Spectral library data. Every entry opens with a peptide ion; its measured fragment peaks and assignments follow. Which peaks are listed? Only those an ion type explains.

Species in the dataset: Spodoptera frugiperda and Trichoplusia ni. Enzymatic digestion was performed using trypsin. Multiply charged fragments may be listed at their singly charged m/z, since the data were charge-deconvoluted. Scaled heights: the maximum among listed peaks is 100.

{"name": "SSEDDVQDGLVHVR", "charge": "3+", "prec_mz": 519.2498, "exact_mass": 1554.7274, "x": [110.0715, 147.0764, 157.0609, 175.0716, 175.1190, 274.1875, 411.2462, 510.3148, 680.4200, 795.4474, 906.4829, 923.5070], "h": [77, 69, 24, 40, 100, 27, 60, 54, 68, 62, 36, 42], "annotation": ["immonium H", "a2+", "b2-H2O+", "b2+", "y1+", "y2+", "y3+", "y4+", "y6+", "y7+", "y8-NH3+", "y8+"]}
How sure: 99%

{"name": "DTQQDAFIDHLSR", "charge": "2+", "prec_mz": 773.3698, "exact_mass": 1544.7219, "x": [110.0717, 120.0811, 175.1192, 189.0871, 199.0716, 217.0822, 262.1518, 327.1307, 512.2946, 627.3216, 740.4066, 887.4733, 958.5106, 1073.5367, 1184.5739, 1201.5959, 1312.6381], "h": [44, 12, 54, 25, 42, 25, 23, 29, 100, 47, 37, 50, 64, 68, 34, 38, 22], "annotation": ["immonium H", "immonium F", "y1+", "a2+", "b2-H2O+", "b2+", "y2+", "b3-H2O+", "y4+", "y5+", "y6+", "y7+", "y8+", "y9+", "y10-NH3+", "y10+", "y11-NH3+"]}
How sure: 99%